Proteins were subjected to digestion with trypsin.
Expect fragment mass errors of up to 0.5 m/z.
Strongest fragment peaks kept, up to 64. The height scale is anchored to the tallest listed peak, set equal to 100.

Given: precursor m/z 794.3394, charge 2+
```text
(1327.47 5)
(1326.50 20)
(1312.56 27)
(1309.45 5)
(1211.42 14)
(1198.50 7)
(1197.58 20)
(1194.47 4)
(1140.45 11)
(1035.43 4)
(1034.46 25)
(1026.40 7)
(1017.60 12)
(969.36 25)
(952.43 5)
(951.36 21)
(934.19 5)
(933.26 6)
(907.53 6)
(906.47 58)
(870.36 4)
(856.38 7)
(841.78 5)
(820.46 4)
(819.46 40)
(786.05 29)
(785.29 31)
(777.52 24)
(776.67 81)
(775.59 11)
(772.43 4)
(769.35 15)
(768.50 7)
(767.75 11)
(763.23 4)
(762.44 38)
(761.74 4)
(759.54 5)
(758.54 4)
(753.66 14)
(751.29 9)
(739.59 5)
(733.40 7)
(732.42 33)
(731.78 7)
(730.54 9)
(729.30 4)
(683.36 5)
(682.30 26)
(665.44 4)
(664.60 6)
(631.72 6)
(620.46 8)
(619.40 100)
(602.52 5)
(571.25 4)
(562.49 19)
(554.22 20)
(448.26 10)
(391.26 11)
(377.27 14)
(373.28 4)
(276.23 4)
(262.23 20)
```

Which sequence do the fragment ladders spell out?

Taking the precursor at m/z 794.3394 with its charge of 2+, we get a neutral mass of 1586.664 Da.

With water plus a proton (19.018) as the starting point, the y ladder from the C-terminus reads:
y2 262.23: +243.21 = a gap, perhaps D + K/Q, or E + N, or G + W, or R + S
y3 377.27: +115.04 = D
y4 448.26: +70.99 = A
y5 562.49: +114.23 = N
y6 619.40: +56.91 = G
y7 732.42: +113.02 = L/I
y8 819.46: +87.04 = S
y9 906.47: +87.01 = S
y10 1034.46: +127.99 = K/Q
y11 1197.58: +163.12 = Y
y12 1312.56: +114.98 = D
Taking the last y ion from MH+ leaves 275.11 = a gap, perhaps F + K/Q, or K/Q + M(+15.99)

b series (read from the N-terminus; start 1.007, a proton):
b2 276.23: +275.22 = a gap, perhaps F + K/Q, or K/Q + M(+15.99)
b3 391.26: +115.03 = D
b4 554.22: +162.96 = Y
b5 682.30: +128.08 = K/Q
b6 769.35: +87.05 = S
b7 856.38: +87.03 = S
b8 969.36: +112.98 = L/I
b9 1026.40: +57.04 = G
b10 1140.45: +114.05 = N
b11 1211.42: +70.97 = A
b12 1326.50: +115.08 = D
MH+ minus water minus the last b ion: 243.16 = a gap, perhaps D + K/Q, or E + N, or G + W, or R + S

Putting the steps together: <275.22>DY(K/Q)SSLGNAD<243.21>. This is not a full sequence. Mass does not tell L from I, so L stands for either.

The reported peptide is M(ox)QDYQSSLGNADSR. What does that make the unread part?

275.22 Da is M(ox)Q, whose residues add up to 275.094.
243.21 Da is SR, whose residues add up to 243.133.
Total: 1586.663 Da calculated, 1586.664 Da from the precursor.

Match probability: 99%
Peak annotations: y6 (619.40), y9 (906.47), y8 (819.46), y7 (732.42), parent-H2O++ (785.29), y12 (1312.56), b5 (682.30), b8 (969.36), y10 (1034.46), b8-H2O (951.36), y11 (1197.58), y2 (262.23), b12 (1326.50), b4 (554.22), y5 (562.49), b6 (769.35), y3 (377.27), b11 (1211.42), b3 (391.26), b10 (1140.45), y4 (448.26), b6-H2O (751.29), y6 13C (620.46), b9 (1026.40), y7 13C (733.40), y11 13C (1198.50), b7 (856.38), y9 13C (907.53), b12 13C (1327.47), b5 13C (683.36), b12-NH3 (1309.45), y8 13C (820.46), b2 (276.23), b3-H2O (373.28), y10 13C (1035.43), b11-NH3 (1194.47)